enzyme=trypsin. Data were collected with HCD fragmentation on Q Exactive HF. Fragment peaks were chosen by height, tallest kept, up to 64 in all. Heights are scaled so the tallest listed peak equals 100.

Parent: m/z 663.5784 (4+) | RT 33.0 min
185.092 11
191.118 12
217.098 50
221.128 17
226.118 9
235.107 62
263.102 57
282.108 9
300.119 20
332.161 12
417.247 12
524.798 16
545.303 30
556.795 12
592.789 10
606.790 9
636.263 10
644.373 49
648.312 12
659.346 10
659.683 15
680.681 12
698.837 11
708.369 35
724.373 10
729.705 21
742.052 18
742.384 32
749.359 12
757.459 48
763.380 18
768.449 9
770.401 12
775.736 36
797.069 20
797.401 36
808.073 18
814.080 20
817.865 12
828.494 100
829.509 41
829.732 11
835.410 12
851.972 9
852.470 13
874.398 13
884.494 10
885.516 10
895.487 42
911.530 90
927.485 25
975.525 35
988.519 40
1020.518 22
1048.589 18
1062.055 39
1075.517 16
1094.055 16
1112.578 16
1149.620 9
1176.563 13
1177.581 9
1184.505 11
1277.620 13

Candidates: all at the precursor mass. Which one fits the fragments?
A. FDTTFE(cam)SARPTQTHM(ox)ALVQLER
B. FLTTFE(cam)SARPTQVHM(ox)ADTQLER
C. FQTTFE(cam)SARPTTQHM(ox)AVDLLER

A (FDTTFE(cam)SARPTQTHM(ox)ALVQLER). Looking at matched b and y ions, we get 18 for A, 3 for B and 2 for C.

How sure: strong
Annotation: 235.107 (a2) | 263.102 (b2) | 417.247 (y3) | 524.798 (y9-CH4SO^2) | 545.303 (y4) | 556.795 (y9^2) | 644.373 (y5) | 680.681 (y17^3) | 729.705 (y18^3) | 757.459 (y6) | 763.380 (y19^3) | 770.401 (y13^2) | 797.069 (y20^3) | 797.401 (y20^3 iso1) | 828.494 (y7) | 835.410 (y21^3) | 895.487 (y16-CH4SO^2) | 911.530 (y8-CH4SO) | 927.485 (y16^2) | 975.525 (y8) | 988.519 (y17-CH4SO^2) | 1020.518 (y17^2) | 1048.589 (y9-CH4SO) | 1062.055 (y18-CH4SO^2) | 1094.055 (y18^2) | 1112.578 (y9)